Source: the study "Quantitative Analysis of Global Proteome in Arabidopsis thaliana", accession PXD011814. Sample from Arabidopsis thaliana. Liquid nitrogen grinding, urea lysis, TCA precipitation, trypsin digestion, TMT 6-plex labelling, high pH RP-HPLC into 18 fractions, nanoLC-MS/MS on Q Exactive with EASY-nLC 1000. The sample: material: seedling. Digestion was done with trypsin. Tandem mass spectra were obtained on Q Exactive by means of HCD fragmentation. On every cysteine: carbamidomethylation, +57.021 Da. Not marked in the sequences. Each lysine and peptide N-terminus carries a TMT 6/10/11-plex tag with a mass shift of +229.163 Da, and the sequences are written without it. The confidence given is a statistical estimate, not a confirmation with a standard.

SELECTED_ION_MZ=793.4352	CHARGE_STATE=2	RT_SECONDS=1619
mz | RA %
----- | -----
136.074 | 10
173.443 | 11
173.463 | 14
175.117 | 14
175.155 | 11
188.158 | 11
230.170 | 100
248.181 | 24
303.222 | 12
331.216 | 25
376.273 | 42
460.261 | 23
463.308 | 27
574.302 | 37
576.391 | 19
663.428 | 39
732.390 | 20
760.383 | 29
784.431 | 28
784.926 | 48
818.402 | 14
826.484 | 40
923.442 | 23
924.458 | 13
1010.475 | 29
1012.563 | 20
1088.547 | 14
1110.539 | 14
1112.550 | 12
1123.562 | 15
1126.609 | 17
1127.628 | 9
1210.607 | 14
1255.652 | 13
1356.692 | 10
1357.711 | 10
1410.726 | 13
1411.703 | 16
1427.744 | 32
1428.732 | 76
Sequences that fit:
- TENWYSLSK (confident)
Precursor mass error: +0.3 ppm
Matched intensity: 66%
Neutral mass: 1584.856 Da
Peak labels:
230.170 tag ion
784.926 precursor-NH3++
376.273 y1
826.484 y5
663.428 y4
574.302 b3
760.383 b4
1010.475 b6
784.431 precursor-H2O++
463.308 y2
331.216 b1
923.442 b5
460.261 b2
732.390 a4
1012.563 y6
576.391 y3
1126.609 y7
1123.562 b7
1210.607 b8
1255.652 y8
303.222 a1
136.074 imm(Y)